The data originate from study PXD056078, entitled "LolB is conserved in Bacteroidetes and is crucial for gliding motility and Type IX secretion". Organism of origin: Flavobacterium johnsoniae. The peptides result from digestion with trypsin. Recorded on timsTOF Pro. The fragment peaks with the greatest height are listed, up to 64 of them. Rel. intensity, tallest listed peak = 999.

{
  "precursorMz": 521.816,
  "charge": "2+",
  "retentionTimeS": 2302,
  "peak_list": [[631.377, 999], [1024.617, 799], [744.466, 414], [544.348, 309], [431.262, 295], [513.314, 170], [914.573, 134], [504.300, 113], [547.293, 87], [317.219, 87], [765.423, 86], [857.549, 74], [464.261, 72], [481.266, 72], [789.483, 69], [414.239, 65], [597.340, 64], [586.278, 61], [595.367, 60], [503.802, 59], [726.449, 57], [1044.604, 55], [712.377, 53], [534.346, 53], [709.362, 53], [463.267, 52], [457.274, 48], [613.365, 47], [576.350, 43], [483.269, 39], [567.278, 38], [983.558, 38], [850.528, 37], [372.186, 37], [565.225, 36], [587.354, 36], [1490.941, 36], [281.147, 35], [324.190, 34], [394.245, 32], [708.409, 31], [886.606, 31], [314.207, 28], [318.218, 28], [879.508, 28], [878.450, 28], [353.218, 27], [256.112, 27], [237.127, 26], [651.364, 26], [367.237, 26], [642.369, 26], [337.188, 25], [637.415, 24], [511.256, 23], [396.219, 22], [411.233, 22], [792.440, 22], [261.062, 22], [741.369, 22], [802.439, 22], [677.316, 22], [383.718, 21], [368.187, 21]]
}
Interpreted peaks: y3 +GLK (317.219) | y4 +N (431.262) | y5 +I (544.348) | y6 +S (631.377) | y7 +L (744.466) | y8 +L (857.549) | y9 +G (914.573) | y4-NH3 (414.239) | y6-H2O (613.365) | y7-H2O (726.449) | b4-H2O (394.245) | b7-H2O (708.409) | b8-H2O (765.423) | b9-NH3 (879.508) | internal-LLS (314.207)
Sequence: QGLLSINGLK (very high, 99%)
Elemental formula: C46H83N13O14 | Explained intensity: 48% | Cleavages seen: 7 of 9 | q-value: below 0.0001 | Measured neutral mass: 1041.617 Da